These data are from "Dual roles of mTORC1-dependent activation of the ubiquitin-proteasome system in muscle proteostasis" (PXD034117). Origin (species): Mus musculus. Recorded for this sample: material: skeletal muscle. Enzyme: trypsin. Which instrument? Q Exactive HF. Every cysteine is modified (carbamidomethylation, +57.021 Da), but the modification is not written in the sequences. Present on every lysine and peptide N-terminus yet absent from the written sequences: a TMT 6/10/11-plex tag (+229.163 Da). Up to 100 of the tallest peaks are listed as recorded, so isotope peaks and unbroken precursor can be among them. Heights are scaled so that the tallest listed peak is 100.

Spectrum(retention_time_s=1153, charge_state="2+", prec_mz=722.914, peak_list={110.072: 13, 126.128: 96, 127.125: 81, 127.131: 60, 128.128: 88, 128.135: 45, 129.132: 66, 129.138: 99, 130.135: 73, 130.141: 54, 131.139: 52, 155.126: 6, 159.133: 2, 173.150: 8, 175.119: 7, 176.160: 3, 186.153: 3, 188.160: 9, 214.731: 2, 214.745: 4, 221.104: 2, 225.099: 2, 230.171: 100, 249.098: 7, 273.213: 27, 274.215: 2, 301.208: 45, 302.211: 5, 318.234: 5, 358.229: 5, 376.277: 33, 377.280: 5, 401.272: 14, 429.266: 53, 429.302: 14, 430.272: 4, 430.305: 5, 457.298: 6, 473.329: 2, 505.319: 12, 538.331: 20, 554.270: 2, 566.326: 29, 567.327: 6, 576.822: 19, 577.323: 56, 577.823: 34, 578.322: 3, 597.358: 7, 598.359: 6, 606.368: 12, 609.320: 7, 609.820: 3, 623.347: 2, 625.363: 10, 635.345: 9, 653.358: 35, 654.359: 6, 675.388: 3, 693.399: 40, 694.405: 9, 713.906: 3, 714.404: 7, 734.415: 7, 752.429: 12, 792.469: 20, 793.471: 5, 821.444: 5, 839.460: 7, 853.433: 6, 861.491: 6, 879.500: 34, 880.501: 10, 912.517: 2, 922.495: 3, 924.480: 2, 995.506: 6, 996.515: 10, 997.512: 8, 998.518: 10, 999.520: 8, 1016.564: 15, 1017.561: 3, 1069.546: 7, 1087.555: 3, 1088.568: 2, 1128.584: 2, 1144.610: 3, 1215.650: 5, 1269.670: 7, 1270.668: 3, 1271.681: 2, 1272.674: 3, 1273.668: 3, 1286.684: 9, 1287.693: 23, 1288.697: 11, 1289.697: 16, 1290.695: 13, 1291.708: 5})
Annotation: 376.277: y1; 505.319: y2; 606.368: y3; 693.399: y4; 792.469: y5; 879.500: y6; 1016.564: y7; 1144.610: y8; 301.208: b1; 429.266: b2; 566.326: b3; 653.358: b4; 752.429: b5; 839.460: b6; 1069.546: b8; 675.388: y4-H2O; 861.491: y6-H2O; 635.345: b4-H2O; 734.415: b5-H2O; 821.444: b6-H2O; 922.495: b7-H2O; 273.213: a1; 401.272: a2; 538.331: a3; 625.363: a4; 713.906: p-H2O 2+; 714.404: p-NH3 2+; 225.099: int HS; 110.072: H immonium; 230.171: cleaved tag; 126.128: tag reporter; 127.125: tag reporter; 127.131: tag reporter; 128.128: tag reporter; 128.135: tag reporter; 129.132: tag reporter; 129.138: tag reporter; 130.135: tag reporter; 130.141: tag reporter; 131.139: tag reporter; 274.215: a1 iso1; 302.211: b1 iso1; 377.280: y1 iso1; 430.272: b2 iso1; 567.327: b3 iso1; 654.359: b4 iso1; 694.405: y4 iso1; 793.471: y5 iso1; 880.501: y6 iso1; 1017.561: y7 iso1
Assignment: AQHSVSTEK (99%)
Mods: only the fixed ones
Monoisotopic mass: 1443.8087 Da
Intensity explained: 78%
Cleavages seen: 8 of 8
Protein match: 14 kDa phosphohistidine phosphatase (Phpt1, Q9DAK9)
Species: Mus musculus
Precursor neutral mass: 1443.813 Da
Order taken from the database: none